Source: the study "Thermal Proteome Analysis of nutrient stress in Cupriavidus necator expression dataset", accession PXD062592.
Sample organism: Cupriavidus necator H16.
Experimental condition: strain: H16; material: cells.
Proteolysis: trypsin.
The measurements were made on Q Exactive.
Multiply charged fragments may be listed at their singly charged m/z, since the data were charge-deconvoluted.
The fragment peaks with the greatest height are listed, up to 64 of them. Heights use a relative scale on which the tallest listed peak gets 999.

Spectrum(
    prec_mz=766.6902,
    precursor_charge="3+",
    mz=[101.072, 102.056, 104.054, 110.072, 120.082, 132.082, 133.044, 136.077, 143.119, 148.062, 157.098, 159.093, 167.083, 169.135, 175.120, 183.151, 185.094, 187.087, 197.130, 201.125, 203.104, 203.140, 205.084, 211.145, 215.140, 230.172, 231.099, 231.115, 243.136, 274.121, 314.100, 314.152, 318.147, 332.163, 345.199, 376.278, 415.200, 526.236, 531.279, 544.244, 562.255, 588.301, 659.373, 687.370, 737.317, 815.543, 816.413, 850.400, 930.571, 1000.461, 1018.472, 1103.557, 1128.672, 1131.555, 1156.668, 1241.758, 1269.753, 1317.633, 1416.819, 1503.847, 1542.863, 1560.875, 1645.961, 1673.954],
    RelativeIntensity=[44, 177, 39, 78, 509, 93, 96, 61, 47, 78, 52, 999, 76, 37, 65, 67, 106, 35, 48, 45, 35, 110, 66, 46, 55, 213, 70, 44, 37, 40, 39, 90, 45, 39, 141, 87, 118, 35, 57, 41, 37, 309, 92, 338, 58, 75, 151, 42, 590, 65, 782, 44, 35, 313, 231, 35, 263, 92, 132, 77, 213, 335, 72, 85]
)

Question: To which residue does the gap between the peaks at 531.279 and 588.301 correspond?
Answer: The residue mass of glycine (G) is 57.021, which matches the gap of 57.022.

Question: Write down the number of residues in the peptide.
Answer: 18 residues in total.

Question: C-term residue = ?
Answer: A, that is, alanine.

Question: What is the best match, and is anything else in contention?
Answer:
- (+229.16)-DWGVESDLWGC(+57.02)PSFTELA (high)

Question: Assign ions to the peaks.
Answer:
* 159.093 = immonium W
* 1018.472 = b7
* 120.082 = immonium F
* 687.370 = b4
* 1131.555 = b8
* 588.301 = b3
* 230.172 = whole tag
* 102.056 = immonium E
* 816.413 = b5
* 345.199 = b1
* 415.200 = internal DLW
* 203.140 = y2
* 185.094 = internal PS
* 133.044 = immonium C(cam)
* 1317.633 = b9
* 659.373 = a4
* 314.152 = internal PSF-H2O
* 167.083 = internal PS-H2O
* 231.099 = internal TE
* 1000.461 = b7-H2O
* 531.279 = b2
* 215.140 = internal EL-CO
* 157.098 = internal GV
* 1103.557 = a8
* 332.163 = internal PSF
* 562.255 = internal PSFTE
* 243.136 = internal EL
* 203.104 = internal TE-CO

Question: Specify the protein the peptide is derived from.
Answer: Pyruvate dehydrogenase E1 component (pdhA, Q59097), residues 756 to 773.

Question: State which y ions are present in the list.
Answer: y2.